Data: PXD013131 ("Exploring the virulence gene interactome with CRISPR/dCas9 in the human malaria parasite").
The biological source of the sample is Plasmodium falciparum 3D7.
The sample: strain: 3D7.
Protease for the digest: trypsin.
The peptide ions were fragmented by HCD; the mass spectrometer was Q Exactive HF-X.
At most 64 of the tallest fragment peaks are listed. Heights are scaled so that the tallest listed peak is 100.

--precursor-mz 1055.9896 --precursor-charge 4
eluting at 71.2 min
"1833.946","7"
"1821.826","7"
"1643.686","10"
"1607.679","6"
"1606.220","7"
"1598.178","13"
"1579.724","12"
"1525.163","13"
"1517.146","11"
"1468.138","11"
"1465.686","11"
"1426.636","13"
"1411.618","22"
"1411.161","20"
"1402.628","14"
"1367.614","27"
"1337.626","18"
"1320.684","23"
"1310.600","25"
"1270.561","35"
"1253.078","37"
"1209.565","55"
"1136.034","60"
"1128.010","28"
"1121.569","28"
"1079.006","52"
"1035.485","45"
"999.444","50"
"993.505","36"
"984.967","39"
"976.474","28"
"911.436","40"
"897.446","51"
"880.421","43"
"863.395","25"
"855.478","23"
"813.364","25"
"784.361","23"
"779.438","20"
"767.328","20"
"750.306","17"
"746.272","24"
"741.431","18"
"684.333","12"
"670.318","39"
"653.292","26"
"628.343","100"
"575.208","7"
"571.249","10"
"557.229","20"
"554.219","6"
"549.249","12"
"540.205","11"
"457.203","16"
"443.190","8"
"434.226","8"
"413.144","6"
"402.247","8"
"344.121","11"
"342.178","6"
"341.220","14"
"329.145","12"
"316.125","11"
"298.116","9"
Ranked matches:
* NVDNNLNLLYNNSNNSFNSTFNQNQTDHENLPEQVR: 99%
PTMs: none
Molecular formula: C176H266N56O66
Error: +2.7 ppm
Share of listed intensity explained: 63%
Bonds covered: 22 of 35
Protein's organism: Plasmodium falciparum
Measured neutral mass: 4219.929 Da
Order not shown by the fragments: N1-D3, Y10-N15, N22-Q23, T26-D27, H28-E29, P32-E33, Q34-R36
Interpreted peaks: 628.343 y_5, 1136.034 y_19²⁺, 1209.565 y_20²⁺, 1079.006 y_18²⁺, 897.446 b_8, 1035.485 y_17²⁺, 880.421 b_8-NH3, 911.436 y_15²⁺, 670.318 b_6, 984.967 y_16²⁺, 1253.078 y_21²⁺, 993.505 b_9-NH3, 1121.569 y_9, 653.292 b_6-NH3, 855.478 y_7, 784.361 b_7, 767.328 b_7-NH3, 557.229 b_5, 1337.626 y_11, 741.431 y_6, 457.203 internal-DNNL, 341.220 internal-LNL, 329.145 b_3, 1579.724 y_13, 344.121 internal-DNN, 316.125 internal-NNS, 540.205 b_5-NH3, 1465.686 y_12, 298.116 internal-NNS-H2O, 402.247 y_3, 443.190 b_4, 1606.220 y_27²⁺, 1821.826 y_15, 342.178 internal-NNL